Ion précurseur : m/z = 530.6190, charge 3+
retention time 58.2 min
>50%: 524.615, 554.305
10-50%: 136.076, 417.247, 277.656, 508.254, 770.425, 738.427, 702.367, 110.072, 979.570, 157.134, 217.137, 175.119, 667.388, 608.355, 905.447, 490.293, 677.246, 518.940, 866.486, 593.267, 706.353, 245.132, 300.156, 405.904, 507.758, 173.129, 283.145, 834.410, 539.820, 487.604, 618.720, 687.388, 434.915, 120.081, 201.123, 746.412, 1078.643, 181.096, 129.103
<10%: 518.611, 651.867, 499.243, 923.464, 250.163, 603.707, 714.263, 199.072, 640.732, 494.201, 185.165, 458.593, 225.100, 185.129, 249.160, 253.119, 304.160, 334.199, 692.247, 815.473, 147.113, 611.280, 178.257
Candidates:
  ESASHVLQALHLER: 0.99
PTMs: none
Elemental formula: C68H112N22O22
Mass error: +1.9 ppm
Share of listed intensity explained: 59%
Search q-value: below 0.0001
Stretches of unproven order: none
Marked peaks:
110.07  imm(H)
157.13  int(AL-CO)
175.12  y1
185.13  int(AL)
199.07  b2-H2O
225.10  int(SH)
277.66  y4++
304.16  y2
334.20  y5++
417.25  y3
434.92  y11+++
458.59  y12+++
487.60  y13+++
490.29  y8++
494.20  b5-H2O
524.62  precursor-H2O+++
539.82  y9++
554.31  y4
593.27  b6-H2O
608.36  y10++
611.28  b6
651.87  y11++
667.39  y5
687.39  y12++
706.35  b7-H2O
738.43  y6
834.41  b8-H2O
866.49  y7
905.45  b9-H2O
923.46  b9
979.57  y8
1078.64  y9

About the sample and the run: Species sampled: Moorella thermoacetica ATCC 39073. Experimental condition: strain: ATCC 39073. Proteolysis was carried out with trypsin. The measurements used Orbitrap Fusion Lumos as the mass spectrometer and HCD for fragmentation.